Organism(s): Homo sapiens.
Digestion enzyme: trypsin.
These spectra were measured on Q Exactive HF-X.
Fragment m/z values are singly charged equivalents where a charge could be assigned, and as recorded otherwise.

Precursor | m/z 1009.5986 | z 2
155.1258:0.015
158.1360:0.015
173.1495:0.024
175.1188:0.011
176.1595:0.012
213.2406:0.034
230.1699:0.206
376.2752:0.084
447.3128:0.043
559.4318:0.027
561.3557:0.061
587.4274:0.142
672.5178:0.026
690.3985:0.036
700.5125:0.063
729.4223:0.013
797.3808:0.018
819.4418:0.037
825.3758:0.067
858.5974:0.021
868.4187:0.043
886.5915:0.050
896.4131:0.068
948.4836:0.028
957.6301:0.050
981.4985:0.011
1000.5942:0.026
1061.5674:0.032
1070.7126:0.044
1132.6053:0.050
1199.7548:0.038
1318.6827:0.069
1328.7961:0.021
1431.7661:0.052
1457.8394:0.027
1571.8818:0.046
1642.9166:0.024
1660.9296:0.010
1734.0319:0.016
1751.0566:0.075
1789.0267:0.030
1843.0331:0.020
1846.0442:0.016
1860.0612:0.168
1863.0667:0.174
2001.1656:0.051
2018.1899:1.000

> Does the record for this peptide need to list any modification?
Yes (a TMT 6/10/11-plex tag on the N-terminus, a TMT 6/10/11-plex tag on K1 and a TMT 6/10/11-plex tag on K11).

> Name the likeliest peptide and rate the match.
[TMT6plex]-K[TMT6plex]IWALEEENAK[TMT6plex] 0.99

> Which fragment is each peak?
376.2752 y1, 447.3128 y2, 561.3557 y3, 690.3985 y4, 819.4418 y5, 948.4836 y6, 1061.5674 y7, 1132.6053 y8, 1318.6827 y9, 1431.7661 y10, 587.4274 b1, 700.5125 b2, 886.5915 b3, 957.6301 b4, 1070.7126 b5, 1199.7548 b6, 1328.7961 b7, 1457.8394 b8, 729.4223 b8(2+), 1571.8818 b9, 1642.9166 b10, 559.4318 a1, 672.5178 a2, 858.5974 a3, 1000.5942 prec-H2O(2+), 2018.1899 prec, 230.1699 tag ion

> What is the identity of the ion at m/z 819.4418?
The peak at m/z 819.4418 is y5: the last 5 residues (EENAK), charge 1+.

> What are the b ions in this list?
b1, b2, b3, b4, b5, b6, b7, b8, b9 and b10.